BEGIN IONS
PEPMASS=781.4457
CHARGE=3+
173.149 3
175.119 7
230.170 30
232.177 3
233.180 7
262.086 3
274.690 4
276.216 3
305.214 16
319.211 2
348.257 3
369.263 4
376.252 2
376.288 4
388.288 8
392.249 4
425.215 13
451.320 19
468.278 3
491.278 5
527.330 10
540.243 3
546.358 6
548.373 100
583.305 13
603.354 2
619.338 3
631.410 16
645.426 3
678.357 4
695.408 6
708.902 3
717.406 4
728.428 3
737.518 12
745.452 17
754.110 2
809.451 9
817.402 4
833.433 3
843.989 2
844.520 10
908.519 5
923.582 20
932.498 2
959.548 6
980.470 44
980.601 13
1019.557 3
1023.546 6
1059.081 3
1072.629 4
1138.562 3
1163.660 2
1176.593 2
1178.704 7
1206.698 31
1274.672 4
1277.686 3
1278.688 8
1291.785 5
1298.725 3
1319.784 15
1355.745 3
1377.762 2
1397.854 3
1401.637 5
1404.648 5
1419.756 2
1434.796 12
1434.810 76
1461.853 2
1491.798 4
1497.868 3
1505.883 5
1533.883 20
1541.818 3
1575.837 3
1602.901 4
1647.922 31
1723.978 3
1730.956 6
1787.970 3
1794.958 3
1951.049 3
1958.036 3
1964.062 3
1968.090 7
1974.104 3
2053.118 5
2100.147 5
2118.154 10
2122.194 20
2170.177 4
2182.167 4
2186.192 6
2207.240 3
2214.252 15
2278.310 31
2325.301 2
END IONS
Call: (tmtpro)-K(tmtpro)GEGPELDVNM(ox)PK(tmtpro), probability 99%
PTMs: a TMTpro tag on the N-terminus, a TMTpro tag on K1, oxidation on M11 and a TMTpro tag on K13; Molecular formula: C84[13C]21H175N19[15N]6O31S; Calculated monoisotopic mass: 2341.3133 Da; Precursor error: +0.8 ppm; Explained intensity: 54%; Backbone bonds with an ion: 10 of 12; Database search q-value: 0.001; Protein match: AHNAK nucleoprotein (Ahnak, E9Q616); Position in protein: 1011-1023; Protein's organism: Mus musculus; Peptide ends: one end was not made by the enzyme; Order taken from the database: G2-E3, P5-E6
Interpreted peaks:
- 262.086: int(NM(ox))
- 274.690: y(2)^2
- 305.214: intact tag
- 369.263: b(1)^2
- 451.320: y(1)
- 548.373: y(2)
- 631.410: y(3)-64
- 695.408: y(3)
- 708.902: b(8)-18^2
- 737.518: b(1)
- 745.452: y(4)-64
- 809.451: y(4)
- 844.520: y(5)-64
- 908.519: y(5)
- 923.582: b(3)
- 959.548: y(6)-64
- 980.601: b(4)
- 1023.546: y(6)
- 1072.629: y(7)-64
- 1178.704: a(6)
- 1206.698: b(6)
- 1291.785: a(7)
- 1298.725: y(9)-64
- 1319.784: b(7)
- 1355.745: y(10)-64
- 1419.756: y(10)
- 1434.810: b(8)
- 1505.883: a(9)
- 1533.883: b(9)
- 1541.818: y(12)-64
- 1647.922: b(10)
- 1730.956: b(11)-64
- 1794.958: b(11)

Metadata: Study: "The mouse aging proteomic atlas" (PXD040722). The sample comes from Mus musculus. The sample: strain: C57BL/6J; genotype: wild type; mixed in run: ages 6, 15, 24 and 30 months. Peptides were produced with trypsin as the protease. MS instrument: Orbitrap Fusion Lumos.